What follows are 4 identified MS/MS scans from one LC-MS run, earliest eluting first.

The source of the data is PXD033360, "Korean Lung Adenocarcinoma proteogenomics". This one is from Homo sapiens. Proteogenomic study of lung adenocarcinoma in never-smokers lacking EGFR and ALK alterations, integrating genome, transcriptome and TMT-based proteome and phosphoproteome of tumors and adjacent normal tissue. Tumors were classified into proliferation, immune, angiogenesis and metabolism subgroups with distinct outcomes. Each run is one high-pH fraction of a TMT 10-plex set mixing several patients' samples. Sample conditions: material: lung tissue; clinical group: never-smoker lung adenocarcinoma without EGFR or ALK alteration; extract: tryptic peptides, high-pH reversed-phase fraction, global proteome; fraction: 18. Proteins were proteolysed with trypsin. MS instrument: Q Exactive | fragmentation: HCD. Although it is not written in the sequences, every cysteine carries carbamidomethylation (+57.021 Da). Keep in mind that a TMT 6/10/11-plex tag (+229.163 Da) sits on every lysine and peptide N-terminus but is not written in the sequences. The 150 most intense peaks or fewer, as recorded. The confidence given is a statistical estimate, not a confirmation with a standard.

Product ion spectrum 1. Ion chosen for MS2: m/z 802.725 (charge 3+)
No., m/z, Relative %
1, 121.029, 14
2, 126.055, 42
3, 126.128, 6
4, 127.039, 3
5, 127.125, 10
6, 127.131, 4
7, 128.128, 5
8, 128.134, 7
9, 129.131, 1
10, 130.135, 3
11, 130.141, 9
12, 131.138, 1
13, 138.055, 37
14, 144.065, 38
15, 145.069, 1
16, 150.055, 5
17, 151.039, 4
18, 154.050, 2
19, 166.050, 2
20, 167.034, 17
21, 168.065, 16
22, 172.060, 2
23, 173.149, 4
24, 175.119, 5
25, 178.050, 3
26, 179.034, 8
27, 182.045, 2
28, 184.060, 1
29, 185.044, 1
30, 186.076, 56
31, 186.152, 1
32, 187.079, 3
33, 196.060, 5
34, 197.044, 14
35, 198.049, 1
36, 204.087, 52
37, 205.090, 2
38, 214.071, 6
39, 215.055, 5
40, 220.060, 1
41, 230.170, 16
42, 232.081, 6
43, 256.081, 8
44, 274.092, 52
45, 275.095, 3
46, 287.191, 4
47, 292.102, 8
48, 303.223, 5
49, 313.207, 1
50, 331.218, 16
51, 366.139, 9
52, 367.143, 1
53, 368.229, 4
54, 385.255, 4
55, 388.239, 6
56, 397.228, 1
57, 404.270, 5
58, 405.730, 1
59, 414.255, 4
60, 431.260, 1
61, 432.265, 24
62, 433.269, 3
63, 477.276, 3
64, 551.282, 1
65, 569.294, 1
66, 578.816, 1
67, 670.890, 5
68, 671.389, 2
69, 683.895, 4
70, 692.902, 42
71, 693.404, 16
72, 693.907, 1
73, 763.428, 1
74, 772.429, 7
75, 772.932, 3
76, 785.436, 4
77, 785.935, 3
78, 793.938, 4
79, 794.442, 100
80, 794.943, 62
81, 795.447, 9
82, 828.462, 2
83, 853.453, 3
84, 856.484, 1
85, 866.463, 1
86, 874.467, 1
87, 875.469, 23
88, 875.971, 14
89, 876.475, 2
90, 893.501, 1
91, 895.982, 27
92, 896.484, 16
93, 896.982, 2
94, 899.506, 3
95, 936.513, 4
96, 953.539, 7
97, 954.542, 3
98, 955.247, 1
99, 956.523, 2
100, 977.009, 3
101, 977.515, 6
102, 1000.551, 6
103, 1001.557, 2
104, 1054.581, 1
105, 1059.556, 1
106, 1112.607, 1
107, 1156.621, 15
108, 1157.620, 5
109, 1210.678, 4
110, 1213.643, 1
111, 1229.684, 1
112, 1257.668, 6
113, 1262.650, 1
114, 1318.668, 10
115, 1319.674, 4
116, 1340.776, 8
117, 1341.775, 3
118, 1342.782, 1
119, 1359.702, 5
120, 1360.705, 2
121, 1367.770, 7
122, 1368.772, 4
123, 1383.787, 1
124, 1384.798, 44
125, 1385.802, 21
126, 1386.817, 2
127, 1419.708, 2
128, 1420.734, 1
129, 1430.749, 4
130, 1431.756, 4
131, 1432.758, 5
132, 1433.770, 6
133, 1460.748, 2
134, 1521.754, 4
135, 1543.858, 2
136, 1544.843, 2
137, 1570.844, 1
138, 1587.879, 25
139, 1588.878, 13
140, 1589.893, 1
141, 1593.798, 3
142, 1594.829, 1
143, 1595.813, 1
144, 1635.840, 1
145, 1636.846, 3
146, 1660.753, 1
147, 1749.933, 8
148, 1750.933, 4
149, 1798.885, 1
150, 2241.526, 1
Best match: TTPPTTATPIR and O-linked sugar of composition HexNAc2Hex2NeuAc1 (+1021.360 Da), position not fixed by the fragments (strong)
What each peak is:
y1+	175.12
y3+	385.26
y8+	856.48
y9+	953.54
y9++	477.28
y10+	1054.58
b1+	331.22
b2+	432.27
b6+	828.46
b7+	899.51
b8+	1000.55
b10+	1210.68
y3-NH3+	368.23
y9-NH3+	936.51
b2-H2O+	414.26
a1+	303.22
a2+	404.27
HexNAc fragment oxonium	138.06
HexNAc fragment oxonium	144.07
HexNAc-2H2O oxonium	168.07
HexNAc-H2O oxonium	186.08
HexNAc oxonium	204.09
NeuAc-H2O oxonium	274.09
NeuAc oxonium	292.10
HexHexNAc oxonium	366.14
Y0++	692.90
Y1++	794.44
Y0+	1384.80
Y1+	1587.88
internal PPTTAT	569.29
tag ion	230.17
tag reporter	126.13
tag reporter	127.13
tag reporter	127.13
tag reporter	128.13
tag reporter	128.13
tag reporter	129.13
tag reporter	130.14
tag reporter	130.14
tag reporter	131.14
HexNAc fragment oxonium iso1	145.07
HexNAc-H2O oxonium iso1	187.08
HexNAc oxonium iso1	205.09
NeuAc-H2O oxonium iso1	275.10
HexHexNAc oxonium iso1	367.14
b2+ iso1	433.27
Y0++ iso1	693.40
Y0++ iso2	693.91
Y1++ iso1	794.94
Y1++ iso2	795.45
y9+ iso1	954.54
b8+ iso1	1001.56
Y0+ iso1	1385.80
Y0+ iso2	1386.82
Y1+ iso1	1588.88
Y1+ iso2	1589.89

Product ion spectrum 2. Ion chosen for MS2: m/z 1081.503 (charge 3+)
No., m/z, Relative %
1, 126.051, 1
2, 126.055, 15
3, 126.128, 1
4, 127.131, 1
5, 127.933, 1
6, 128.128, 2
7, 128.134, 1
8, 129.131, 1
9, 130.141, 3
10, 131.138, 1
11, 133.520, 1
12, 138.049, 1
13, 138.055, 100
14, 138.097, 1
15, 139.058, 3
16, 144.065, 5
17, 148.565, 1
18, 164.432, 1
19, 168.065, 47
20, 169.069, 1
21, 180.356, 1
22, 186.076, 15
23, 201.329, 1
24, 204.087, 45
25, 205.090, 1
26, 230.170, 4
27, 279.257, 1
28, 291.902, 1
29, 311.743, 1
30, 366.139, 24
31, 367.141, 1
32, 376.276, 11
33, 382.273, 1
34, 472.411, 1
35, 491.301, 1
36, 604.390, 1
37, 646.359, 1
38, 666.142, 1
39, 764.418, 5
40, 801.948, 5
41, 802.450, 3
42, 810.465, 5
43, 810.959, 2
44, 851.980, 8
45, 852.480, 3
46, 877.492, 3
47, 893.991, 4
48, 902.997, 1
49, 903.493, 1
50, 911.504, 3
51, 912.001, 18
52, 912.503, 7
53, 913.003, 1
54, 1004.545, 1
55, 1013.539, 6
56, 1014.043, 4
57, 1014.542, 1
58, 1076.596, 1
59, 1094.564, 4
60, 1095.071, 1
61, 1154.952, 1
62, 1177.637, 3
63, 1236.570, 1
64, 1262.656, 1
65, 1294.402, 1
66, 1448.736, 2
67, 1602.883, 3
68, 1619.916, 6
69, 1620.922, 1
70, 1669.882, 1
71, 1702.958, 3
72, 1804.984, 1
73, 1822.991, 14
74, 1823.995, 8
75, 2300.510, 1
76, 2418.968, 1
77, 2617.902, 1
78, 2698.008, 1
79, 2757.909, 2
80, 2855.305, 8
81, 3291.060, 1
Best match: N[Glycan:HexNAc4Hex5]VTAQICIDK (strong)
Mods: an N-glycan of composition HexNAc4Hex5 on N1; Formula: C126[13C]8H226N20[15N]2O66S
What each peak is:
y1+	376.28
y2+	491.30
y4+	764.42
y5+	877.49
y7+	1076.60
y8+	1177.64
HexNAc fragment oxonium	138.06
HexNAc fragment oxonium	144.07
HexNAc-2H2O oxonium	168.07
HexNAc-H2O oxonium	186.08
HexNAc oxonium	204.09
HexHexNAc oxonium	366.14
Y0++	810.47
Y1++	912.00
Y2++	1013.54
Y3++	1094.56
Y0+	1619.92
Y1+	1822.99
tag ion	230.17
tag reporter	126.13
tag reporter	127.13
tag reporter	128.13
tag reporter	128.13
tag reporter	129.13
tag reporter	130.14
tag reporter	131.14
HexNAc fragment oxonium iso1	139.06
HexNAc-2H2O oxonium iso1	169.07
HexNAc oxonium iso1	205.09
HexHexNAc oxonium iso1	367.14
Y0++ iso1	810.96
Y1++ iso1	912.50
Y1++ iso2	913.00
Y2++ iso1	1014.04
Y2++ iso2	1014.54
Y3++ iso1	1095.07
Y0+ iso1	1620.92
Y1+ iso1	1824.00

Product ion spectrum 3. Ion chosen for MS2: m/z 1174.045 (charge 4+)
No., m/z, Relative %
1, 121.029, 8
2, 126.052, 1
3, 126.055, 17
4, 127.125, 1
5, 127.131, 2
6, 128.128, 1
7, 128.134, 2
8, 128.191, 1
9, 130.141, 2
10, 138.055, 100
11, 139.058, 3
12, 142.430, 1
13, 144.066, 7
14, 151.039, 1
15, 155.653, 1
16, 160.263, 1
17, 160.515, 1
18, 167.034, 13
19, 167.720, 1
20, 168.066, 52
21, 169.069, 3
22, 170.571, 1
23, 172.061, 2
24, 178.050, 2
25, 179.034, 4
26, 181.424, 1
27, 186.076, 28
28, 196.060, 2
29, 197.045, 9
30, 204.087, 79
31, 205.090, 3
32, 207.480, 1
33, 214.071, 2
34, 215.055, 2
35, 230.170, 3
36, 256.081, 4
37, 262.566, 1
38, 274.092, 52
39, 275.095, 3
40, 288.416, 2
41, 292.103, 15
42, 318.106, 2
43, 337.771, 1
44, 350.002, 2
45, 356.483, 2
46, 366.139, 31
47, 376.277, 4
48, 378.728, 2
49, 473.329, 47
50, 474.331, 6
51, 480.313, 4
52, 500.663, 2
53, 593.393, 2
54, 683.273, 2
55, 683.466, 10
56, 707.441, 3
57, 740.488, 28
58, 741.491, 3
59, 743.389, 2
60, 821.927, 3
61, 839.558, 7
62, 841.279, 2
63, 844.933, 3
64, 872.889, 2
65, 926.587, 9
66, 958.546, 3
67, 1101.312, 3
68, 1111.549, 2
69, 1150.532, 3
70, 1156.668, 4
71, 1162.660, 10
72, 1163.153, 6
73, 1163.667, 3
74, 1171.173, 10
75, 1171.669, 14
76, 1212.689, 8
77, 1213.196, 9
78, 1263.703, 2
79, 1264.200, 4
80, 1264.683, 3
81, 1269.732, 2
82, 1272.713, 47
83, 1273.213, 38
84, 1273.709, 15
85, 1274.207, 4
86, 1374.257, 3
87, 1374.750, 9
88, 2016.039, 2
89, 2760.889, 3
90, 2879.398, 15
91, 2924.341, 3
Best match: LHINHNNLTESVGPLPK carrying about 2352 Da of N-glycan of unsettled composition (strong)
What each peak is:
y1+	376.28
y2+	473.33
y4+	683.47
y5+	740.49
y6+	839.56
y7+	926.59
y9+	1156.67
b2+	480.31
b3+	593.39
b4+	707.44
b6+	958.55
b11-NH3++	743.39
HexNAc fragment oxonium	138.06
HexNAc fragment oxonium	144.07
HexNAc-2H2O oxonium	168.07
HexNAc-H2O oxonium	186.08
HexNAc oxonium	204.09
NeuAc-H2O oxonium	274.09
NeuAc oxonium	292.10
HexHexNAc oxonium	366.14
Y0++	1171.17
Y1++	1272.71
Y2++	1374.26
tag ion	230.17
tag reporter	127.13
tag reporter	127.13
tag reporter	128.13
tag reporter	128.13
tag reporter	130.14
HexNAc fragment oxonium iso1	139.06
HexNAc-2H2O oxonium iso1	169.07
HexNAc oxonium iso1	205.09
NeuAc-H2O oxonium iso1	275.10
y2+ iso1	474.33
y5+ iso1	741.49
Y0++ iso1	1171.67
Y1++ iso1	1273.21
Y1++ iso2	1273.71
Y1++ iso3	1274.21
Y2++ iso1	1374.75

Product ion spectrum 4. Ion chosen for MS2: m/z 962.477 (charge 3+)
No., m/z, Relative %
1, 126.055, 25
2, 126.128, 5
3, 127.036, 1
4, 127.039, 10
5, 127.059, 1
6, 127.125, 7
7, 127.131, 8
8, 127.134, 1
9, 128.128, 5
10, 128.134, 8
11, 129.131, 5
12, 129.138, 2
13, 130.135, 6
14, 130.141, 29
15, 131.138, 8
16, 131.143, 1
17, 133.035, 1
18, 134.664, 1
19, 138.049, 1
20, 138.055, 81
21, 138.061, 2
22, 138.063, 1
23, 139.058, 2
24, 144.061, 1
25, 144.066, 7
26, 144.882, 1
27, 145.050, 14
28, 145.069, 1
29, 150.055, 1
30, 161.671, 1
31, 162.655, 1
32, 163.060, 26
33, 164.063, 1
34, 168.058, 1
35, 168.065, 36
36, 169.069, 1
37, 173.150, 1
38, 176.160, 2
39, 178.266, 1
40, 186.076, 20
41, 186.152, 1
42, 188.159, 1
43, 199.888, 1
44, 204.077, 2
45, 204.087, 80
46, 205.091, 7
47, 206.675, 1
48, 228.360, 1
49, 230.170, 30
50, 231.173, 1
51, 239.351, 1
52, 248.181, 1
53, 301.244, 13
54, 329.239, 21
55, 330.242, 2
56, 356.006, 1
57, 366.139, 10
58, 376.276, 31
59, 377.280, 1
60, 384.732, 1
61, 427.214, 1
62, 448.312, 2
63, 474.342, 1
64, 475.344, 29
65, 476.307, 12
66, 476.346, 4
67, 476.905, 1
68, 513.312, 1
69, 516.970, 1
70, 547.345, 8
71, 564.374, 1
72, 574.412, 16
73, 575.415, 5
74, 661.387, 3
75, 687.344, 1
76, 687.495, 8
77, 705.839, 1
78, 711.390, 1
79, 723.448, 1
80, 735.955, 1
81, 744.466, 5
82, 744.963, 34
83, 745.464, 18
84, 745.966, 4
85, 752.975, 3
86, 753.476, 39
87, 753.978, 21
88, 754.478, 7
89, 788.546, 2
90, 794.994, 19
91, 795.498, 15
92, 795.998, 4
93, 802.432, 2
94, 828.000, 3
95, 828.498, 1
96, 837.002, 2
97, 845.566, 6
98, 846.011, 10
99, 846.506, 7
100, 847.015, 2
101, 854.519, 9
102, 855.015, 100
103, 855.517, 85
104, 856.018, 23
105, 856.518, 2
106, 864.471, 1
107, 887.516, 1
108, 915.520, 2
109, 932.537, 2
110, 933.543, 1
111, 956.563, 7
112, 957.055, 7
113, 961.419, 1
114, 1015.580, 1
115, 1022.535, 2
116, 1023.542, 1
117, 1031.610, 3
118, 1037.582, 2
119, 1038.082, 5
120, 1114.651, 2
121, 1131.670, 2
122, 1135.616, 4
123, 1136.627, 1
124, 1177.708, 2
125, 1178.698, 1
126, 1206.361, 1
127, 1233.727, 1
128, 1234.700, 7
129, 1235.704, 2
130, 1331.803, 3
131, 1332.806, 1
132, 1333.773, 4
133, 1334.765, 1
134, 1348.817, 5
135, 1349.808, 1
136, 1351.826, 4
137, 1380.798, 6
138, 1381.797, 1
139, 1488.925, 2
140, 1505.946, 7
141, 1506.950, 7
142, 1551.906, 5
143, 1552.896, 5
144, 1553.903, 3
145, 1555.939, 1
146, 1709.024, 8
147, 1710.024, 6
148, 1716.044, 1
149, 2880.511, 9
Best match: VFAN[Glycan:HexNAc2Hex6]GTLVVK via the M+1 peak (strong)
Mods: an N-glycan of composition HexNAc2Hex6 on N4; Formula: C117[13C]8H208N16[15N]2O57
What each peak is:
y1+	376.28
y2+	475.34
y3+	574.41
y4+	687.50
y5+	788.55
y6+	845.57
y9+	1177.71
b1+	329.24
b2+	476.31
b3+	547.35
b4+	661.39
b7+	932.54
b8+	1031.61
b6-NH3+	802.43
b7-NH3+	915.52
a1+	301.24
a2+	448.31
HexNAc fragment oxonium	138.06
HexNAc fragment oxonium	144.07
HexNAc-2H2O oxonium	168.07
HexNAc-H2O oxonium	186.08
HexNAc oxonium	204.09
HexHexNAc oxonium	366.14
Y0++	753.48
Y1++	855.02
Y2++	956.56
Y3++	1037.58
Y0+	1505.95
Y1+	1709.02
tag ion	230.17
tag reporter	126.13
tag reporter	127.13
tag reporter	127.13
tag reporter	127.13
tag reporter	128.13
tag reporter	128.13
tag reporter	129.13
tag reporter	129.14
tag reporter	130.14
tag reporter	130.14
tag reporter	131.14
tag reporter	131.14
HexNAc fragment oxonium iso1	139.06
HexNAc fragment oxonium iso1	145.07
HexNAc-2H2O oxonium iso1	169.07
HexNAc oxonium iso1	205.09
tag ion iso1	231.17
b1+ iso1	330.24
y1+ iso1	377.28
y2+ iso1	476.35
y3+ iso1	575.42
Y0++ iso1	753.98
Y0++ iso2	754.48
Y1++ iso1	855.52
Y1++ iso2	856.02
Y1++ iso3	856.52
b7+ iso1	933.54
Y3++ iso1	1038.08
Y0+ iso1	1506.95
Y1+ iso1	1710.02